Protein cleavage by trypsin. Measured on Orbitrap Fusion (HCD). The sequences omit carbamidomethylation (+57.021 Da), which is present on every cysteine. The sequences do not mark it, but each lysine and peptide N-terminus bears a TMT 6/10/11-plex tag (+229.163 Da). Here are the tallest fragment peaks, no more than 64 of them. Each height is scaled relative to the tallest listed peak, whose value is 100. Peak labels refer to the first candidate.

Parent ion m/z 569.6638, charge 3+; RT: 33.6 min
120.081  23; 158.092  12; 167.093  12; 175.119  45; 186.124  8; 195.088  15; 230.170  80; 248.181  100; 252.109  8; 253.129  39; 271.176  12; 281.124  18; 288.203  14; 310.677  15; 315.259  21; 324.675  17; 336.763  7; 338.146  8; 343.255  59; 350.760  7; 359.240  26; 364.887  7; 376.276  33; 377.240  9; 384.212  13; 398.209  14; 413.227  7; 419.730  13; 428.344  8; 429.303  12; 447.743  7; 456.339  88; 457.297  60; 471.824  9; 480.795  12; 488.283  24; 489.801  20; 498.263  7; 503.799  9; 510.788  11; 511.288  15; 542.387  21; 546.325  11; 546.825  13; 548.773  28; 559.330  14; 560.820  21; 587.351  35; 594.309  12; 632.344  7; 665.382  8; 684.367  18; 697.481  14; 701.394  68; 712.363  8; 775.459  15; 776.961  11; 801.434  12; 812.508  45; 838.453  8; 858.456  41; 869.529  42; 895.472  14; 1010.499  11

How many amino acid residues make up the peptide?
Peptide length = 13 residues.

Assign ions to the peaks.
175.119	y_1 +R
288.203	y_2 +L
359.240	y_3 +A
488.283	y_4 +E
587.351	y_5 +V
701.394	y_6 +N
838.453	y_7 +H
419.730	y_7 2+
895.472	y_8 +G
1010.499	y_9 +D
343.255	b_1 +L
456.339	b_2 +L
697.481	b_4 +LQ
812.508	b_5 +D
869.529	b_6 +G
503.799	b_7 2+ +H
560.820	b_8 2+ +N
158.092	y_1-NH3
271.176	y_2-NH3
684.367	y_6-NH3
315.259	a_1
428.344	a_2
167.093	GH-CO internal
195.088	GH internal
252.109	HN internal
230.170	cleaved tag

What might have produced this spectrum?
LLLQDGHNVEALR, probability 99%

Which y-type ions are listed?
y1, y2, y3, y4, y5, y6, y7, y8 and y9.

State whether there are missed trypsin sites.
There are none.

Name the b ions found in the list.
b1, b2, b4, b5, b6, b7 and b8.